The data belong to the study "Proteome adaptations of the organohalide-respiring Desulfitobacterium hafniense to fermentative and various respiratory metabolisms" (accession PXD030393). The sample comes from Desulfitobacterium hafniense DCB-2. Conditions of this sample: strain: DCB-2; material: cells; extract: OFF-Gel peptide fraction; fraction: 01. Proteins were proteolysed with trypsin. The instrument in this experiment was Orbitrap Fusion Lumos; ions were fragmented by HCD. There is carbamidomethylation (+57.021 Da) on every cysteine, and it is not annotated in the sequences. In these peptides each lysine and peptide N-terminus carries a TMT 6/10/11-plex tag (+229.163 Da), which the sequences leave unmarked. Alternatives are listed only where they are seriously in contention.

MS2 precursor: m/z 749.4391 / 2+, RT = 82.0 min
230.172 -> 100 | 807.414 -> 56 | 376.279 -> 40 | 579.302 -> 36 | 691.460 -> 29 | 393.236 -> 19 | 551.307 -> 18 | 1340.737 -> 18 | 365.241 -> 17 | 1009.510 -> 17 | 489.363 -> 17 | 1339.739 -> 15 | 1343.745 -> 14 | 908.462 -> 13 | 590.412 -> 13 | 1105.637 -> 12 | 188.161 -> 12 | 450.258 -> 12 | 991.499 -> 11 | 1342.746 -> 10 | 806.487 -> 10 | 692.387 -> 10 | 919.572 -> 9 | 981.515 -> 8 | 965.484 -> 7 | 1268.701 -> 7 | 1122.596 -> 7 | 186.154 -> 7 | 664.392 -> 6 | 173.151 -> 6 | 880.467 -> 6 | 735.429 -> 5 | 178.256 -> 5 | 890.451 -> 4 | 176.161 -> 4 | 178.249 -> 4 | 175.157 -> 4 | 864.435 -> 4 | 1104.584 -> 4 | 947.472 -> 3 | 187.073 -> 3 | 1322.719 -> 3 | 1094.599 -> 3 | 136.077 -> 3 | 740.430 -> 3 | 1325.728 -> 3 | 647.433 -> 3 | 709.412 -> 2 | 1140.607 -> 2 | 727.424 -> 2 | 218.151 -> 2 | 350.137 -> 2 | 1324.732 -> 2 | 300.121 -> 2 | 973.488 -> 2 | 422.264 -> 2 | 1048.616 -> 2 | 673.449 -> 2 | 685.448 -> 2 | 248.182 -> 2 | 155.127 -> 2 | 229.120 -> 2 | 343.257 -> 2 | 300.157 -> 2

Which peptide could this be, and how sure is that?
- YGELDTTIK (prob. 0.99)

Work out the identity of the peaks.
136.08 Imm-Y, 187.07 int(GE), 229.12 int(LD), 230.17 intact tag, 300.16 int(GEL), 365.24 a1, 376.28 y1, 393.24 b1, 422.26 a2, 450.26 b2, 489.36 y2, 551.31 a3, 579.30 b3, 590.41 y3, 664.39 a4, 673.45 y4-H2O, 691.46 y4, 692.39 b4, 740.43 parent-H2O^2, 806.49 y5, 807.41 b5, 880.47 a6, 890.45 b6-H2O, 908.46 b6, 919.57 y6, 981.52 a7, 991.50 b7-H2O, 1009.51 b7, 1048.62 y7, 1094.60 a8, 1104.58 b8-H2O, 1105.64 y8, 1122.60 b8